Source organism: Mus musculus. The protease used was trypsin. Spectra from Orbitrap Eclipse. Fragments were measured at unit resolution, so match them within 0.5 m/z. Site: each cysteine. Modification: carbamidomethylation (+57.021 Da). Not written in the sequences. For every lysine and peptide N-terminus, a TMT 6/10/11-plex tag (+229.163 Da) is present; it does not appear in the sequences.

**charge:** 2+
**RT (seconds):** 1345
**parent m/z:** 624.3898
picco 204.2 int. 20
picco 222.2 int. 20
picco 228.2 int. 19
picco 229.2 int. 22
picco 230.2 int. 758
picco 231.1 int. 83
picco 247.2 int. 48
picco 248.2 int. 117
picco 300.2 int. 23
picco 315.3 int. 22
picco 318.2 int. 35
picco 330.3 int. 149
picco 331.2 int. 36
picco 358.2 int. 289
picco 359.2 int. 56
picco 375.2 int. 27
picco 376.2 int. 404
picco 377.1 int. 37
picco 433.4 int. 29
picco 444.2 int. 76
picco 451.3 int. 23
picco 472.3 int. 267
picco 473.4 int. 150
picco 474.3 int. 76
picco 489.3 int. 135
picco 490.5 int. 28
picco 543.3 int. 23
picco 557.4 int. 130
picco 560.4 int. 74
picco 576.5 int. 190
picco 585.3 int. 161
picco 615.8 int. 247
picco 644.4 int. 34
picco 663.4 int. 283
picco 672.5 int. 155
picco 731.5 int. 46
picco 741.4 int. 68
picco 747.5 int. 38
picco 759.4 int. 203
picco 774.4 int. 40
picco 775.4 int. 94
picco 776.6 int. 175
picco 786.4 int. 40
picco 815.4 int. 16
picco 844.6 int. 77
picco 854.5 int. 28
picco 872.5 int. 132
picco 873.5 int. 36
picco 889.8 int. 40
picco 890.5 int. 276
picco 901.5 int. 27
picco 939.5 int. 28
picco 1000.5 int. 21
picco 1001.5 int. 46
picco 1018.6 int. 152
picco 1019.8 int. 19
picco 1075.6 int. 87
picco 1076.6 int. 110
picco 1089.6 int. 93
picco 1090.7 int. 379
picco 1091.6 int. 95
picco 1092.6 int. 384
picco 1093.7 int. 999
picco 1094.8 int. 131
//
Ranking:
* QNLSSIK (99%)
Formula: C49[13C]8H100N12[15N]2O16
Precursor mass error: -0.0 ppm
Share of listed intensity explained: 40%
Bonds covered: 6 of 6
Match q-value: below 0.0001
What each peak is:
330.3 a1
358.2 b1
376.2 y1
377.1 y1 13C
444.2 a2
472.3 b2
489.3 y2
490.5 y2 13C
557.4 a3
576.5 y3
585.3 b3
644.4 a4
663.4 y4
672.5 b4
731.5 a5
741.4 b5-18
759.4 b5
776.6 y5
854.5 b6-18
872.5 b6
890.5 y6